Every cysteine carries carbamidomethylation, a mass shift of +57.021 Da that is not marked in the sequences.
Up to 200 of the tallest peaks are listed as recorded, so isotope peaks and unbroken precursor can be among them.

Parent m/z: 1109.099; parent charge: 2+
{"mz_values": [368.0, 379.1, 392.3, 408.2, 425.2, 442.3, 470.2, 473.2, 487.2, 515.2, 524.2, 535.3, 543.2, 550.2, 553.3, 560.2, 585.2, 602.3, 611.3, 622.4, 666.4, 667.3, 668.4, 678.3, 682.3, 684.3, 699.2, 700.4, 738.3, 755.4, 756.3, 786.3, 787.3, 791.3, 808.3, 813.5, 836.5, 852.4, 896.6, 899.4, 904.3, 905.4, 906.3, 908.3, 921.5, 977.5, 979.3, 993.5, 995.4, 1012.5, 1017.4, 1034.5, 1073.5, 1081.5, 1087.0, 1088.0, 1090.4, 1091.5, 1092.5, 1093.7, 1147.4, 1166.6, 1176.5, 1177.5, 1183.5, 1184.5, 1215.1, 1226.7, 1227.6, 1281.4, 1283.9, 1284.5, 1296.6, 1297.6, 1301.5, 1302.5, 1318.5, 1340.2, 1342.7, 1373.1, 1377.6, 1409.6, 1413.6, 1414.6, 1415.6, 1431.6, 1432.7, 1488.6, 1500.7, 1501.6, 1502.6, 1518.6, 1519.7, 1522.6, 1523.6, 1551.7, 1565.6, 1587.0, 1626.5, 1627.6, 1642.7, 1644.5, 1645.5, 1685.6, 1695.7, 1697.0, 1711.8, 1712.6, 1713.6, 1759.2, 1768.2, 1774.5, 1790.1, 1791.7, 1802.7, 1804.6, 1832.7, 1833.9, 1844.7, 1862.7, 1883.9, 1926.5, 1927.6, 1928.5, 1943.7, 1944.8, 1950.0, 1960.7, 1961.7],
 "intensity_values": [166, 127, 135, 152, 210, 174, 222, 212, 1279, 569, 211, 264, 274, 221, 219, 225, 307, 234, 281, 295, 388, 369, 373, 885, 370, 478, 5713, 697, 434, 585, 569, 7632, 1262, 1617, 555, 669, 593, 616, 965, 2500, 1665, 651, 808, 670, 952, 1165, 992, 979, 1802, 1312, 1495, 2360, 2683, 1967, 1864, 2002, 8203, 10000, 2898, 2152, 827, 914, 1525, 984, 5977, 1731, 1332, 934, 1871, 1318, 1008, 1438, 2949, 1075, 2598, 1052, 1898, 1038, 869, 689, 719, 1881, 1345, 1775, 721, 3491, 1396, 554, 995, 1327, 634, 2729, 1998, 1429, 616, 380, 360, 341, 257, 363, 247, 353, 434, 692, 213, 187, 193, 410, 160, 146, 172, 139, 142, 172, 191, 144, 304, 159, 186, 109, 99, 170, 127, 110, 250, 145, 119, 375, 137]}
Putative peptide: QQQFYLLLGNLLSPDNVVR
P(correct): 0.90
Modified residues: none
Elemental formula: C101H161N27O29
Calculated monoisotopic mass: 2216.1954 Da
Bond coverage: 12 of 18
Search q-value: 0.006
Protein: Importin-5 (IPO5, O00410)
Residues: 8-26
Observed mass: 2216.183 Da
Termini: one end was not made by the enzyme
Order not fixed by the main ion series: F4-Y5, N16-R19
Ions assigned: [(368.0, "b3-NH3"), (487.2, "y4"), (515.2, "b4-NH3"), (585.2, "y5-NH3"), (602.3, "y5"), (678.3, "b5-NH3"), (682.3, "y6-NH3"), (699.2, "y6"), (700.4, "y6 isotope"), (786.3, "y7"), (787.3, "y7 isotope"), (791.3, "b6-NH3"), (808.3, "b6"), (899.4, "y8"), (904.3, "b7-NH3"), (905.4, "b7-NH3 isotope"), (995.4, "y9-NH3"), (1012.5, "y9"), (1017.4, "b8-NH3"), (1034.5, "b8"), (1073.5, "b9-H2O"), (1091.5, "b9"), (1092.5, "b9 isotope"), (1183.5, "y11"), (1184.5, "y11 isotope"), (1296.6, "y12"), (1297.6, "y12 isotope"), (1301.5, "b11-NH3"), (1302.5, "b11-NH3 isotope"), (1318.5, "b11"), (1409.6, "y13"), (1413.6, "b12-H2O"), (1414.6, "b12-NH3"), (1415.6, "b12-NH3 isotope"), (1431.6, "b12"), (1432.7, "b12 isotope"), (1500.7, "b13-H2O"), (1501.6, "b13-NH3"), (1502.6, "b13-NH3 isotope"), (1518.6, "b13"), (1519.7, "b13 isotope"), (1522.6, "y14"), (1523.6, "y14 isotope"), (1832.7, "y16"), (1833.9, "y16 isotope")]

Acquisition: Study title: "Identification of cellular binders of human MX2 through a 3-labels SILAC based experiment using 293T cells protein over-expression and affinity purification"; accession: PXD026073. The sample under study is from Homo sapiens. Experimental condition: strain: 293T; material: cell lysate; extract: streptavidin affinity purification. Cleaved with trypsin. Spectrometer: LTQ Orbitrap Velos. Fragment masses are of low resolution, good to about 0.5 m/z.